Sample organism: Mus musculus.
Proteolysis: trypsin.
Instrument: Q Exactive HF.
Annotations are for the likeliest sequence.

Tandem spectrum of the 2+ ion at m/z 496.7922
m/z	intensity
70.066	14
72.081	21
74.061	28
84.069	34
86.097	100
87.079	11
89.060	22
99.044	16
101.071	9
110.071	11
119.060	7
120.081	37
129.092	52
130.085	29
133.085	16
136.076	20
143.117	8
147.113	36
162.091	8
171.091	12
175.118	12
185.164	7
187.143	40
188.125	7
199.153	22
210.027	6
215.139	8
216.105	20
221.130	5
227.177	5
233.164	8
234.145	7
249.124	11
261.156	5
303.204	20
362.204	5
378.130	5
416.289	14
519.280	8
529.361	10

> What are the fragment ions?
V immonium	72.081
a1	74.061
L/I immonium	86.097
F immonium	120.081
y1-NH3	130.085
y1	147.113
internal TF-CO	221.130
internal II	227.177
internal TF	249.124
y3	303.204
internal TFI	362.204
y4	416.289
y5	529.361

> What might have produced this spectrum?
{"TNTFIIGVK": "98%"}

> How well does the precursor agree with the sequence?
The deviation from the calculated m/z of 496.7924 is -0.4 ppm.

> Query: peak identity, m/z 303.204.
What appears at m/z 303.204 is y3, namely the last 3 residues (GVK), charge 1+.